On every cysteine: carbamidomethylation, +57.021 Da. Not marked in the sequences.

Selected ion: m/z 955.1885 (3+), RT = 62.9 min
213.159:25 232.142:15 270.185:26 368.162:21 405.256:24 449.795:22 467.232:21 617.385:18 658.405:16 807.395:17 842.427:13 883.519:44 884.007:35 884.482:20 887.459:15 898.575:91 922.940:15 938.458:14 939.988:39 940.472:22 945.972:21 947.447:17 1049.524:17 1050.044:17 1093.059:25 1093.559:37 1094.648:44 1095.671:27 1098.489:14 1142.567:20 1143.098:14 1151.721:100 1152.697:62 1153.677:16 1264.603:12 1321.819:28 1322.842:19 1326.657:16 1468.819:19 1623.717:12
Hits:
  IVGYFVSGCDPSIM(ox)GIGPVPAISGALK(me)K (prob. 0.30)
Neutral mass: 2862.544 Da
Ion assignments:
ion	m/z
b(2)	213.159
b(3)	270.185
internal GYF	368.162
y(9) 2+	449.795
internal VGYF	467.232
y(18) 2+	883.519
y(9)	898.575
y(22) 2+	1093.059
y(22) 2+ 13C	1093.559
b(10)	1098.489
y(12)	1151.721
y(14)	1321.819

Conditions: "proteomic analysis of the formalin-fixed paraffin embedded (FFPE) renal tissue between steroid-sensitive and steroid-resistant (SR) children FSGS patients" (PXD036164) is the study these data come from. Source organism: Homo sapiens. The proteins underwent trypsin digestion. Note that the data were acquired on Q Exactive HF with HCD fragmentation.